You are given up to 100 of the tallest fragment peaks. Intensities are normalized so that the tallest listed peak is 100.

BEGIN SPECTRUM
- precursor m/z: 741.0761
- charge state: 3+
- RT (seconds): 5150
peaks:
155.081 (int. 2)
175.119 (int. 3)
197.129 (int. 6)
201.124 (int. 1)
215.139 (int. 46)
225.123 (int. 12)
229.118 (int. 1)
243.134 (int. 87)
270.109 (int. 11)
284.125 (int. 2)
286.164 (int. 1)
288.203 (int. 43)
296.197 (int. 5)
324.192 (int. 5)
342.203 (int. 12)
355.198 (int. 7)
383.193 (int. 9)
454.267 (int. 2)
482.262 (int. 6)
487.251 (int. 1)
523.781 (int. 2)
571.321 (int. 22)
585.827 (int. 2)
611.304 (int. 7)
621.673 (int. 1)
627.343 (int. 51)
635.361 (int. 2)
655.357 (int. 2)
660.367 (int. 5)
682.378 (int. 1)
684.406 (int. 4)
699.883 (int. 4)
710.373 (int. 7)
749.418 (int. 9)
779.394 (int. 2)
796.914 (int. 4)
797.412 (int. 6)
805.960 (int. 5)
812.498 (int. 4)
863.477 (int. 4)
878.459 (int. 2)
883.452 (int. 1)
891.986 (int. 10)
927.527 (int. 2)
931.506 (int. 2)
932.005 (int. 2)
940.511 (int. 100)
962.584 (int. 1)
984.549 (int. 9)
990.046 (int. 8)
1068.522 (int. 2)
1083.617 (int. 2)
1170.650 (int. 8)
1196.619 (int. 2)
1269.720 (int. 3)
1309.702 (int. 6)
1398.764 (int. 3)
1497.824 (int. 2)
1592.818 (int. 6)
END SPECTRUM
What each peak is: 175.119 (y1 +R); 288.203 (y2 +L); 571.321 (y5 +PAD); 286.164 (y5²⁺); 684.406 (y6 +I); 812.498 (y7 +K); 927.527 (y8 +D); 984.549 (y9 +G); 1083.617 (y10 +V); 1170.650 (y11 +S); 585.827 (y11²⁺); 1269.720 (y12 +V); 635.361 (y12²⁺); 1398.764 (y13 +E); 699.883 (y13²⁺); 1497.824 (y14 +V); 749.418 (y14²⁺); 805.960 (y15²⁺ +L); 863.477 (y16²⁺ +D); 891.986 (y17²⁺ +G); 940.511 (y18²⁺ +P); 627.343 (y18³⁺); 990.046 (y19²⁺ +V); 660.367 (y19³⁺); 243.134 (b2 +EL); 342.203 (b3 +V); 611.304 (b6 +PGD); 931.506 (y18-H2O²⁺); 932.005 (y18-NH3²⁺); 225.123 (b2-H2O); 324.192 (b3-H2O); 215.139 (a2); 155.081 (int. PG); 197.129 (int. VP); 201.124 (int. DL-CO); 229.118 (int. DL); 270.109 (int. PGD); 284.125 (int. PAD); 383.193 (int. PGDL); 454.267 (int. DKIP); 482.262 (int. PGDLV)
Top hit: ELVPGDLVEVSVGDKIPADLR
Estimated confidence: 0.50
Alternatives: ELVPGDIVEVSVGDKIPADLR (prob. 0.50)
Mass alone cannot separate the I and L versions.

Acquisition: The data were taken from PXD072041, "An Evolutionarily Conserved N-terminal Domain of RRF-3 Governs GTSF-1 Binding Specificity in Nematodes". The study covers Caenorhabditis briggsae and Pristionchus pacificus. Sample details: material: whole animals (gravid adults); genotype: wild type; treatment: IgG control (rabbit IgG); time: adult; extract: immunoprecipitation. Proteolytic enzyme: trypsin. Which instrument and fragmentation? Q Exactive Plus and HCD.